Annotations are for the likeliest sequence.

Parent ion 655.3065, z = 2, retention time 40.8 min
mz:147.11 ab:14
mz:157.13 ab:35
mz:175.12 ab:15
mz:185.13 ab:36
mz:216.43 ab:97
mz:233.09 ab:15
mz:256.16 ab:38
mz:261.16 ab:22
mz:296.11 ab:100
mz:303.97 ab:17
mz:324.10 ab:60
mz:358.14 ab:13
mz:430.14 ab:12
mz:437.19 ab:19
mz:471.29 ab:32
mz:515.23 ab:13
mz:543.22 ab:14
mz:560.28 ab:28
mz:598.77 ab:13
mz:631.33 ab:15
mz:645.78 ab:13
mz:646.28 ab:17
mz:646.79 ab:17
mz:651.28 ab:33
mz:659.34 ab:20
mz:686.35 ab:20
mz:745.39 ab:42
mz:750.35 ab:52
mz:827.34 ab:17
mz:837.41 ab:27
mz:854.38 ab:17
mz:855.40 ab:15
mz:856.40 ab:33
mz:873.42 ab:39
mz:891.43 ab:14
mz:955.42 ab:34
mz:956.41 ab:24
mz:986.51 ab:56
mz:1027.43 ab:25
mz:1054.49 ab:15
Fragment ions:
296.11  a2
324.10  b2
986.51  y9
873.42  y8
856.40  y8-NH3
471.29  y5
261.16  y3
437.19  b3
646.79  precursor-NH3++
631.33  y6
147.11  y1
First choice: C(+57.02)YIQNC(+57.02)PLGGK [high, 99%]
PTMs: carbamidomethylation on C1 and carbamidomethylation on C6; Molecular formula: C55H88N16O17S2; Theoretical neutral mass: 1308.5955 Da; Explained intensity: 36%; Bond coverage: 6 of 10; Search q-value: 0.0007; Termini: one end was not made by the enzyme; Residues whose order the peaks leave open: C1-Y2, Q4-N5, P7-L8

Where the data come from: Sample organism: Bos taurus. Experimental condition: material: hypothalamic arcuate nucleus. The digestion used trypsin. Run on Q Exactive HF, fragmented with HCD.